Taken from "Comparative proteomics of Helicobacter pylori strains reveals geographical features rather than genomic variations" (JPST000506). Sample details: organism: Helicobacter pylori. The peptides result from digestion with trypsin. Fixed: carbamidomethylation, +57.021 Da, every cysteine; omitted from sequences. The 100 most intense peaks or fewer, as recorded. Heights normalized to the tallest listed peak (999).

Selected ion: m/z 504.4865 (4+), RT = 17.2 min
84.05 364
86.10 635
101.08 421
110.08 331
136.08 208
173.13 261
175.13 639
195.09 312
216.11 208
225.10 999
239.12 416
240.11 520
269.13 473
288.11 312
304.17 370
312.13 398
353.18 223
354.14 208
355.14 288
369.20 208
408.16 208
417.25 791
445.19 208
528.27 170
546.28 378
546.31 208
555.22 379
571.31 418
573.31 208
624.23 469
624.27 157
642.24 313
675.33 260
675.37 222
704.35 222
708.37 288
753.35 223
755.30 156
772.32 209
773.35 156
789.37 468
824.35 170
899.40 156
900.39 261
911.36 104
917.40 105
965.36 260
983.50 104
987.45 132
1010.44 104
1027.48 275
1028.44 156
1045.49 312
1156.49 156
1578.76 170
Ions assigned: 225.10 [b2], 304.17 [y2], 312.13 [b3], 408.16 [b4-H2O], 417.25 [y3], 528.27 [y4-H2O], 555.22 [b5], 624.23 [b6-H2O], 642.24 [b6], 675.33 [y5], 789.37 [y6], 824.35 [b8-H2O], 900.39 [y7-NH3], 1027.48 [y8-H2O], 1045.49 [y8]
Matches:
1. SHSNESLSQQQNEEIER	90%
Mods: none; Calculated mass: 2013.8988 Da; Error: +9.0 ppm; Matched intensity: 36%; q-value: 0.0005; From protein: High-affinity nickel-transport protein NixA (nixA, Q48262); Taxon: Helicobacter pylori; Measured neutral mass: 2013.917 Da